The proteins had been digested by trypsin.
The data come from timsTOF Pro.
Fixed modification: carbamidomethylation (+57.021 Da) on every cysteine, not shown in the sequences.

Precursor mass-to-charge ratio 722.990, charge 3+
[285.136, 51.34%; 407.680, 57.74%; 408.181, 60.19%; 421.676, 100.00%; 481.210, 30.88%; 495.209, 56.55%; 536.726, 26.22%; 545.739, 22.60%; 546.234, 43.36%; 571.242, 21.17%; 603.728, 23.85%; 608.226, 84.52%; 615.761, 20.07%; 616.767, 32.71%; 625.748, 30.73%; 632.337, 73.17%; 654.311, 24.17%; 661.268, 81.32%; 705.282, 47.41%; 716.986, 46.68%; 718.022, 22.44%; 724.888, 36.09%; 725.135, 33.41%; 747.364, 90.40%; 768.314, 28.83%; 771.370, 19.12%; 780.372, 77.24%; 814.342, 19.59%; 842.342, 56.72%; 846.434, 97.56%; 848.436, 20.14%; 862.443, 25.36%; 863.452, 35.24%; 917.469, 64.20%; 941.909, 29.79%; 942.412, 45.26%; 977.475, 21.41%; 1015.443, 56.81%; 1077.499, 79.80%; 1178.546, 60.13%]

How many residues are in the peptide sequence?
Residues: 17.

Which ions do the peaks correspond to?
* 421.676 = b_6 2+
* 846.434 = y_7
* 747.364 = y_6
* 608.226 = b_4
* 661.268 = b_10 2+
* 1077.499 = y_9
* 780.372 = y_13 2+
* 632.337 = y_5
* 917.469 = y_8
* 1178.546 = y_10
* 1015.443 = y_16 2+
* 842.342 = b_6
* 495.209 = b_7 2+
* 285.136 = b_2
* 705.282 = b_5
* 716.986 = parent-H2O 3+
* 942.412 = y_15 2+ isotope
* 625.748 = b_9 2+
* 941.909 = y_15 2+
* 768.314 = b_12 2+
* 536.726 = b_8-H2O 2+
* 654.311 = y_11-H2O 2+
* 545.739 = b_8 2+
* 814.342 = a_6
* 771.370 = y_13-H2O 2+

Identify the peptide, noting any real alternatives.
HFCYPHFTCAVDTENIR
Certainty: near certain

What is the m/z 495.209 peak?
m/z 495.209 is b_7 2+: the first 7 residues (HFCYPHF), charge 2+.

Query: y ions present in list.
y5, y6, y7, y8, y9, y10, y13, y15 and y16.

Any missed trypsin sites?
None.

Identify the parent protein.
Guanine nucleotide-binding protein G(s) subunit alpha (EDS130_LOCUS27521, A0A814Z9T2, Adineta ricciae), residues 362 to 378; the same sequence is also encoded elsewhere (other genes: 9).